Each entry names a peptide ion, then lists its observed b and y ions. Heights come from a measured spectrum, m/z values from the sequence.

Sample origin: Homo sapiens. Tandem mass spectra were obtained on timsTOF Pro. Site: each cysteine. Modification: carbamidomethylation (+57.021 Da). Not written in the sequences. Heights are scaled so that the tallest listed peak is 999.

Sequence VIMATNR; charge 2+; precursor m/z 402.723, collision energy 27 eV
289.162 214 y2
390.210 139 y3
461.247 388 y4
592.287 999 y5
705.371 303 y6

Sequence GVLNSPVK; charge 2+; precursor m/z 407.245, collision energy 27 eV
246.181 702 y2
270.181 514 b3
343.234 999 y3
430.266 673 y4
544.309 695 y5
657.393 601 y6

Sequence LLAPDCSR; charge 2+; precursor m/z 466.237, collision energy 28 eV
227.175 654 b2
422.182 467 y3
537.209 382 y4
634.261 999 y5
705.298 520 y6
818.383 366 y7

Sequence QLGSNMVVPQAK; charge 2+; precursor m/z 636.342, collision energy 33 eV
443.261 747 y4
542.330 999 y5
641.398 841 y6
730.355 620 b7
772.439 610 y7
829.424 988 b8
886.482 725 y8
1030.535 831 y10

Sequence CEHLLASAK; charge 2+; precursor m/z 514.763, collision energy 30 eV
427.139 999 b3
540.224 365 b4
602.387 314 y6
653.308 123 b5
724.345 505 b6
739.446 500 y7
811.377 539 b7
868.489 382 y8

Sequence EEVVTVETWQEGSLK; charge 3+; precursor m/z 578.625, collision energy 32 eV
347.229 999 y3
358.161 866 b3
404.250 488 y4
558.277 451 b5
639.322 525 y11²⁺
661.352 511 y6
847.431 644 y7
1077.521 355 y9

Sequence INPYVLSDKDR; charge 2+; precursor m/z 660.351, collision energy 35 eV
325.187 235 b3
418.241 201 y3
533.268 322 y4
587.319 344 b5
620.300 503 y5
733.384 367 y6
832.452 999 y7
902.462 235 b8
995.516 632 y8
1092.568 166 y9

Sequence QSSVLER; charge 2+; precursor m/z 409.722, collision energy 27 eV
304.162 681 y2
402.198 403 b4
417.246 551 y3
516.314 766 y4
603.346 999 y5
644.325 471 b6
690.378 545 y6

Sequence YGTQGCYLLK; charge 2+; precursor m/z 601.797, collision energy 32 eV
536.344 719 y4
696.375 999 y5
753.396 892 y6
881.455 505 y7
943.398 333 b8
1039.524 817 y9

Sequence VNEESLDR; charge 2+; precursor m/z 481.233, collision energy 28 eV
290.146 166 y2
343.161 193 b3
403.230 374 y3
490.262 329 y4
619.305 196 y5
748.347 999 y6
787.347 214 b7
862.390 555 y7

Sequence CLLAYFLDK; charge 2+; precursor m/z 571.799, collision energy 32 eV
274.122 630 b2
387.206 922 b3
522.292 623 y4
685.356 630 y5
756.393 999 y6
869.477 395 y7
881.459 305 b7
982.561 331 y8

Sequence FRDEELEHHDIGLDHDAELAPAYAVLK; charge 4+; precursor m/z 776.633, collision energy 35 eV
381.231 342 y7²⁺
528.741 399 b8²⁺
654.784 557 b10²⁺
677.289 999 b5
711.326 272 b11²⁺
761.456 570 y7
832.493 394 y8
853.892 329 b14²⁺
919.416 171 b7
945.577 188 y9
955.997 745 y18²⁺
1056.474 241 b8
1074.619 408 y10
1079.975 232 b18²⁺
1260.683 197 y12

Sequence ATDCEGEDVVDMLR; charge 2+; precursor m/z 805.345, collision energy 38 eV
288.119 253 b3
288.203 532 y2
419.243 588 y3
448.150 760 b4
534.270 797 y4
577.192 566 b5
633.339 836 y5
634.214 239 b6
732.407 189 y6
763.256 127 b7
847.434 228 y7
878.283 377 b8
976.477 31 y8
977.352 175 b9
1033.498 999 y9
1076.420 163 b10
1162.541 273 y10
1191.447 152 b11
1322.572 203 y11
1437.599 211 y12

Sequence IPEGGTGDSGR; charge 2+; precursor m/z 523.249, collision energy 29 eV
434.199 888 y4
592.269 544 y6
612.299 855 b7
706.311 877 y8
835.354 999 y9
932.407 500 y10